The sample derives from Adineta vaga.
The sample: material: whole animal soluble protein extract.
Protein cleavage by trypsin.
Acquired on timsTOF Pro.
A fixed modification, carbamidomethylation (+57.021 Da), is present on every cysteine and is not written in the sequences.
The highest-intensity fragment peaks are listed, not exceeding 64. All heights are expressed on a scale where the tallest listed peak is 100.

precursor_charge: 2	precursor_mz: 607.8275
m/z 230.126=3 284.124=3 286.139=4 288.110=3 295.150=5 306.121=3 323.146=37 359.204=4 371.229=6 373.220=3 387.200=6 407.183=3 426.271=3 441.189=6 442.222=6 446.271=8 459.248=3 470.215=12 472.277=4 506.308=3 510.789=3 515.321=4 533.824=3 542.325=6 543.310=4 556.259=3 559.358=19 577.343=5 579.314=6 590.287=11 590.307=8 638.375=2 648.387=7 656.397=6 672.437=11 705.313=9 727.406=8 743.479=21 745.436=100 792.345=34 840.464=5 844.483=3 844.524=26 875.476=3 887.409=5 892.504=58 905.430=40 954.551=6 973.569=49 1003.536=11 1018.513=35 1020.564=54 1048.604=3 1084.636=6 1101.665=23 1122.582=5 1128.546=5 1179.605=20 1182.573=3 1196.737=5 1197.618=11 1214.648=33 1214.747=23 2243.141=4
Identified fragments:
506.308 → y4
577.343 → y5 +A
648.387 → y6 +A
745.436 → y7 +P
373.220 → y7^2
892.504 → y8 +F
1020.564 → y9 +Q
510.789 → y9^2
579.314 → y10^2 +H
323.146 → b3 +GHQ
470.215 → b4 +F
875.476 → y8-NH3
1003.536 → y9-NH3
306.121 → b3-NH3
295.150 → a3
442.222 → a4
1214.648 → precursor
387.200 → internal FPAA
Peptide: GHQFPAAFLAR (confidence 99%)
Mods: none | Molecular formula: C57H83N17O13 | Precursor mass error: +4.0 ppm | Intensity explained: 43% | Backbone bonds with an ion: 7 of 10 | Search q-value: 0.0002 | Neutral mass: 1213.640 Da | Residues the ladder does not order: F8-R11